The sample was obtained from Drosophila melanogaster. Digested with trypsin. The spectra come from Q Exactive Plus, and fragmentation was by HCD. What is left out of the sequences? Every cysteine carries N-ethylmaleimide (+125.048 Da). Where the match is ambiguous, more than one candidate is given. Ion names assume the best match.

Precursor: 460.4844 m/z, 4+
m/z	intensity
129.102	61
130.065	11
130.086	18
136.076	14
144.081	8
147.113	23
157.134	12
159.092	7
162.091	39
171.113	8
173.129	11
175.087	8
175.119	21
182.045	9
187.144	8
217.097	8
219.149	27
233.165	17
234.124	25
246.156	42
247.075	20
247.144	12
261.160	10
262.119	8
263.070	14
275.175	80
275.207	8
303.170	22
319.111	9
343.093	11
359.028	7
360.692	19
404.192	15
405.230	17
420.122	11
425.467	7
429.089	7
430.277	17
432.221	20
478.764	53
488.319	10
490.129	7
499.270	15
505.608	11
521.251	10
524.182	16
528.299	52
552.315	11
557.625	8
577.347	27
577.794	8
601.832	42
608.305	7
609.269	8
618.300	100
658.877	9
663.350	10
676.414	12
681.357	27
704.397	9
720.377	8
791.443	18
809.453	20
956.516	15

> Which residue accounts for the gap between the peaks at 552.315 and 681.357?
The residue mass of glutamate (E) is 129.043, which matches the gap of 129.042.

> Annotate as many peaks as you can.
147.113	y1
275.207	y2
552.315	y4
681.357	y5
809.453	y6
405.230	y6 2+
956.516	y7
478.764	y7 2+
528.299	y8 2+
601.832	y9 2+
262.119	b2
524.182	b4
129.102	y1-H2O
130.086	y1-NH3
663.350	y5-H2O
791.443	y6-H2O
234.124	a2
136.076	imm. Y

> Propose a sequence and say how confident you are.
NFDM(ox)IFVFKEYNKK
Reliability: 99%
Alternative assignments: nothing close

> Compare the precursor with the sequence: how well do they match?
The deviation from the calculated m/z of 460.4841 is +0.7 ppm.